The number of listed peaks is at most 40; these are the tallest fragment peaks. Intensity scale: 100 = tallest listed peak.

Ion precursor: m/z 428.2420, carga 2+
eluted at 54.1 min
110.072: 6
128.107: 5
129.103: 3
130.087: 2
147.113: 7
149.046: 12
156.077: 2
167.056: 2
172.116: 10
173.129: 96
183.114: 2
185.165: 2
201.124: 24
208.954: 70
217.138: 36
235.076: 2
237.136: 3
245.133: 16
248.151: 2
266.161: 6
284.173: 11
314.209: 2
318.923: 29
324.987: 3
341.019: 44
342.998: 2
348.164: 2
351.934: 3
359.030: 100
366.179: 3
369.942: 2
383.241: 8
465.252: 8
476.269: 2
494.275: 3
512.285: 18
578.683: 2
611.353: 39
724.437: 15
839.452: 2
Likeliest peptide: MLVEVHK
Confidence: 99%
Modified residues: none
Molecular formula: C38H66N10O10S
Monoisotopic mass: 854.4684 Da
Share of listed intensity explained: 29%
Bond coverage: 6 of 6
Protein's organism: Homo sapiens
Precursor neutral mass: 854.469 Da
Stretches of unproven order: none
Assigned peaks:
y5 611.353
a2 217.138
y4 512.285
b2 245.133
y6 724.437
y2 284.173
y3 383.241
y1 147.113
immonium H 110.072
y2-H2O 266.161
y4-H2O 494.275
EVH internal 366.179
y1-H2O 129.103
y1-NH3 130.087

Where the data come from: This one is from Homo sapiens. How were the ions fragmented? By HCD.